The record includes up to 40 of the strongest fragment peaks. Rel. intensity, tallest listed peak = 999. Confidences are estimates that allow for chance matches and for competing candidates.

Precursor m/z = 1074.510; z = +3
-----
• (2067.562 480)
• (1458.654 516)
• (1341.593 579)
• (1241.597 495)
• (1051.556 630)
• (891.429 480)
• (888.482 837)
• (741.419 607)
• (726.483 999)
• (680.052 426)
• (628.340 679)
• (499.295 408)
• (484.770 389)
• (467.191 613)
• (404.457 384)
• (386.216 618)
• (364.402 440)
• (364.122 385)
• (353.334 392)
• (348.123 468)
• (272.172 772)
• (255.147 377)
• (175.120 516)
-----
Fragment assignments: y1 at 175.120, y2 at 272.172, y3 at 386.216, y4 at 499.295, y5 at 628.340, y6 at 741.419, y7 at 888.482, y8 at 1051.556, b4 at 467.191, y2-NH3 at 255.147
Candidate peptides:
#1 M[Oxidation]VGYVSAGTVEYLYSQDGSFYFLELNPR [highly likely, 90%]
Modified residues: oxidation on M1 | Monoisotopic mass: 3220.5063 Da | Protein: Acetyl-CoA carboxylase 1 (ACACA, Q13085) | Species: Homo sapiens | Order taken from the database: M1-Y4, V5-F20

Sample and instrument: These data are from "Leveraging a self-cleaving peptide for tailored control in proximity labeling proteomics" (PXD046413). Organism of origin: Homo sapiens. Experimental condition: material: cells; extract: streptavidin pull-down of biotinylated proteins. The proteins were cleaved with trypsin. Which instrument? Q Exactive HF. The software merged each recognised isotope cluster into one peak at charge 1.